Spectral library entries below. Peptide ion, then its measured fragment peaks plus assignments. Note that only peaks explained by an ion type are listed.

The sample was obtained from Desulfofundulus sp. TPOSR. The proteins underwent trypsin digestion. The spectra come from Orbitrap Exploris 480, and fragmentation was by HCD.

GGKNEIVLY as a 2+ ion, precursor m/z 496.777
  136.076: 570 = imm. Y
  182.082: 919 = y1
  185.165: 127 = int. IV-CO
  213.161: 136 = int. IV
  295.167: 513 = y2
  486.236: 271 = b5
  571.323: 123 = a6
  582.297: 229 = b6-NH3
  599.317: 747 = b6
  670.389: 178 = a7
  681.366: 191 = b7-NH3
  698.387: 999 = b7
  811.463: 163 = b8
Posterior probability: 99%

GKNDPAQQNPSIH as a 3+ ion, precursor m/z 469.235
  101.071: 951 = imm. Q
  110.072: 312 = imm. H
  156.077: 845 = y1
  227.127: 277 = y4(2+)
  292.148: 192 = b6(2+)
  415.197: 455 = b4
  453.247: 999 = y4
  583.287: 481 = b6
  678.327: 231 = y6-NH3
  711.342: 260 = b7
Posterior probability: 99%

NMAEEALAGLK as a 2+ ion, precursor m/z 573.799
  104.053: 117 = imm. M
  129.103: 42 = y1-H2O
  147.114: 55 = y1
  218.097: 562 = a2
  229.065: 80 = b2-NH3
  246.092: 367 = b2
  260.198: 26 = y2
  300.103: 58 = b3-NH3
  317.130: 164 = b3
  317.220: 149 = y3
  330.131: 37 = int. AEE
  388.257: 164 = y4
  401.166: 42 = int. AEEA
  501.341: 99 = y5
  683.413: 29 = y7-H2O
  701.423: 247 = y7
  812.457: 73 = y8-H2O
  830.466: 500 = y8
  883.494: 53 = y9-H2O
  901.503: 999 = y9
  1032.553: 28 = y10
Posterior probability: 99%

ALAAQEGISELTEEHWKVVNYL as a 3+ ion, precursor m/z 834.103
  101.072: 131 = imm. Q
  115.087: 97 = int. AA-CO
  136.077: 148 = imm. Y
  143.083: 148 = int. AA
  157.134: 900 = a2
  185.129: 999 = b2
  200.105: 160 = int. AQ
  250.120: 164 = int. NY-CO
  256.167: 822 = b3
  258.110: 119 = int. QE
  271.143: 120 = int. AAQ
  278.117: 178 = int. NY
  295.168: 178 = y2
  299.209: 110 = a4
  327.205: 164 = b4
  329.148: 137 = int. AQE
  409.210: 106 = y3
  735.450: 88 = y6
  873.942: 190 = y14(2+)
  874.437: 320 = b16-H2O(2+)
  921.526: 104 = y7
  958.997: 262 = y16(2+)
  1014.526: 136 = y17-H2O(2+)
  1023.512: 280 = y17(2+)
  1058.573: 134 = y8
  1079.044: 159 = y18-NH3(2+)
  1123.063: 146 = y19(2+)
  1158.591: 157 = y20(2+)
  1316.662: 125 = y10
  1417.719: 106 = y11
  1746.888: 102 = y14
Posterior probability: 99%

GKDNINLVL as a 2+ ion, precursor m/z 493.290
  132.103: 595 = y1
  200.141: 66 = int. NI-CO
  228.136: 98 = int. NI
  231.172: 242 = y2
  313.154: 88 = b6-NH3(2+)
  321.665: 184 = b6(2+)
  327.203: 64 = int. NLV
  343.163: 59 = int. DNI
  369.695: 145 = b7-NH3(2+)
  378.210: 82 = b7(2+)
  398.169: 57 = b4-NH3
  415.191: 52 = b4
  500.287: 69 = a5
  511.256: 93 = b5-NH3
  528.280: 221 = b5
  625.295: 250 = b6-NH3
  642.323: 605 = b6
  727.411: 149 = a7
  738.383: 333 = b7-NH3
  755.410: 999 = b7
  837.460: 62 = b8-NH3
  854.479: 152 = b8
Posterior probability: 98%